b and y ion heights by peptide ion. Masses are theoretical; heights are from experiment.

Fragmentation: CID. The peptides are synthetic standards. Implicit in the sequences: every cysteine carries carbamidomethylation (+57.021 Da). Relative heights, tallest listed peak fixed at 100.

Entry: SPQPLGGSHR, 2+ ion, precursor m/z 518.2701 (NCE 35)
175.119;3 <y1>
185.092;2 <b2>
257.130;1 <y5^2>
312.178;1 <y2>
313.151;5 <b3>
362.198;4 <y7^2>
399.210;3 <y3>
410.203;1 <b4>
426.228;10 <y8^2>
431.214;1 <b9^2>
456.231;4 <y4>
474.754;11 <y9^2>
513.253;13 <y5>
523.287;1 <b5>
580.309;2 <b6>
626.337;5 <y6>
637.330;1 <b7>
723.390;100 <y7>
724.362;25 <b8>
851.448;8 <y8>
861.421;3 <b9>

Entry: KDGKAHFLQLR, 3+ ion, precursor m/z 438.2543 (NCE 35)
151.079;1 <b3^2>
175.119;3 <y1>
208.634;1 <y3^2>
215.126;1 <b4^2>
244.129;1 <b2>
250.645;1 <b5^2>
265.176;1 <y4^2>
288.203;3 <y2>
301.151;2 <b3>
319.174;4 <b6^2>
338.711;7 <y5^2>
392.709;7 <b7^2>
407.240;8 <y6^2>
416.262;16 <y3>
429.246;3 <b4>
442.759;3 <y7^2>
449.251;3 <b8^2>
500.283;1 <b5>
506.806;3 <y8^2>
513.280;2 <b9^2>
529.346;25 <y4>
535.317;36 <y9^2>
569.822;3 <b10^2>
592.830;100 <y10^2>
637.342;2 <b6>
676.414;24 <y5>
784.410;1 <b7>
813.473;5 <y6>
884.510;4 <y7>
897.494;1 <b8>
1012.605;1 <y8>
1025.553;1 <b9>

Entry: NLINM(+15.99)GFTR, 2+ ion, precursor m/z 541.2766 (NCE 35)
175.119;2 <y1>
228.134;22 <b2>
276.167;8 <y2>
314.150;1 <y5^2>
341.218;40 <b3>
371.171;1 <y6^2>
423.235;3 <y3>
427.713;17 <y7^2>
455.261;3 <b4>
480.257;14 <y4>
484.255;11 <y8^2>
602.297;4 <b5>
627.292;9 <y5>
659.318;1 <b6>
741.335;100 <y6>
806.387;3 <b7>
854.419;82 <y7>
907.434;2 <b8>
967.503;1 <y8>